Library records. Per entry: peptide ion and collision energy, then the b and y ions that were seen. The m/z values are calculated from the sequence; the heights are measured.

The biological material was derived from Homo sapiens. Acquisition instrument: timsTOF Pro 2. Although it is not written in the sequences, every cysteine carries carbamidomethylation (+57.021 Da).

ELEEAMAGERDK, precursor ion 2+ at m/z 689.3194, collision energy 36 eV
```
243.134 ... 91 (b2)
372.177 ... 41 (b3)
418.241 ... 84 (y3)
501.219 ... 54 (b4)
547.283 ... 27 (y4)
572.256 ... 27 (b5)
604.305 ... 38 (y5)
675.342 ... 100 (y6)
774.334 ... 37 (b7)
806.383 ... 10 (y7)
877.420 ... 39 (y8)
1006.462 ... 52 (y9)
1135.505 ... 81 (y10)
1231.526 ... 24 (b11)
```

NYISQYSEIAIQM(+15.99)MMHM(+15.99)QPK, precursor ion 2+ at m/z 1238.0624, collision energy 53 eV
```
372.224 ... 32 (y3)
478.230 ... 13 (b4)
606.288 ... 68 (b5)
656.318 ... 32 (y5)
769.352 ... 100 (b6)
856.384 ... 33 (b7)
985.426 ... 67 (b8)
1065.435 ... 57 (y8)
1098.510 ... 29 (b9)
1169.547 ... 62 (b10)
```

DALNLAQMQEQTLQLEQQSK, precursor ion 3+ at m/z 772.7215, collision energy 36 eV
```
300.155 ... 52 (b3)
362.203 ... 53 (y3)
414.198 ... 76 (b4)
430.727 ... 25 (y7^2)
490.262 ... 92 (y4)
527.282 ... 100 (b5)
598.320 ... 54 (b6)
619.305 ... 63 (y5)
726.378 ... 77 (b7)
732.389 ... 62 (y6)
795.893 ... 47 (y13^2)
860.447 ... 72 (y7)
973.531 ... 13 (y8)
985.477 ... 27 (b9)
1074.579 ... 30 (y9)
1114.520 ... 23 (b10)
1202.638 ... 13 (y10)
1331.680 ... 13 (y11)
1343.626 ... 52 (b12)
1459.739 ... 39 (y12)
1590.779 ... 46 (y13)
1697.853 ... 12 (b15)
```

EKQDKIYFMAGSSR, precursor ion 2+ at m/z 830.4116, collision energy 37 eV
```
258.145 ... 42 (b2)
386.203 ... 12 (b3)
477.242 ... 73 (y5)
501.230 ... 100 (b4)
608.282 ... 56 (y6)
629.325 ... 99 (b5)
742.409 ... 59 (b6)
755.350 ... 55 (y7)
905.473 ... 12 (b7)
918.414 ... 71 (y8)
1031.498 ... 36 (y9)
1052.541 ... 47 (b8)
1159.593 ... 23 (y10)
1183.582 ... 12 (b9)
1274.620 ... 30 (y11)
1402.678 ... 59 (y12)
```

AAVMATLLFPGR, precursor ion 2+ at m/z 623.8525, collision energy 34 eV
```
329.193 ... 42 (y3)
373.190 ... 17 (b4)
444.228 ... 65 (b5)
476.262 ... 69 (y4)
589.346 ... 97 (y5)
702.430 ... 100 (y6)
803.477 ... 17 (y7)
874.515 ... 44 (y8)
1005.555 ... 51 (y9)
1104.623 ... 62 (y10)
```

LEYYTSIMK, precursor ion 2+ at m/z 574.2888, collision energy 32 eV
```
243.134 ... 27 (b2)
278.153 ... 26 (y2)
391.237 ... 49 (y3)
406.197 ... 94 (b3)
478.269 ... 100 (y4)
579.317 ... 64 (y5)
742.380 ... 49 (y6)
905.444 ... 51 (y7)
1034.486 ... 26 (y8)
```

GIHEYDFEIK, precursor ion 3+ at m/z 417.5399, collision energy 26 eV
```
260.197 ... 52 (y2)
308.172 ... 49 (b3)
389.239 ... 63 (y3)
437.214 ... 100 (b4)
536.308 ... 73 (y4)
597.295 ... 24 (y9^2)
600.278 ... 27 (b5)
651.335 ... 47 (y5)
715.305 ... 29 (b6)
```

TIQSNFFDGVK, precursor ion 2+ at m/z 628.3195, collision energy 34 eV
```
303.203 ... 58 (y3)
418.230 ... 100 (y4)
565.298 ... 64 (y5)
712.366 ... 62 (y6)
826.409 ... 42 (y7)
1041.500 ... 27 (y9)
```

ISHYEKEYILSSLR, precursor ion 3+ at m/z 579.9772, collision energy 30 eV
```
288.203 ... 19 (y2)
338.182 ... 69 (b3)
375.235 ... 23 (y3)
462.267 ... 100 (y4)
525.748 ... 70 (b8^2)
554.822 ... 83 (y9^2)
575.351 ... 90 (y5)
630.288 ... 10 (b5)
688.435 ... 56 (y6)
758.383 ... 25 (b6)
769.404 ... 27 (y12^2)
851.499 ... 10 (y7)
887.426 ... 8 (b7)
980.541 ... 22 (y8)
1050.489 ... 9 (b8)
1163.573 ... 19 (b9)
1237.679 ... 8 (y10)
```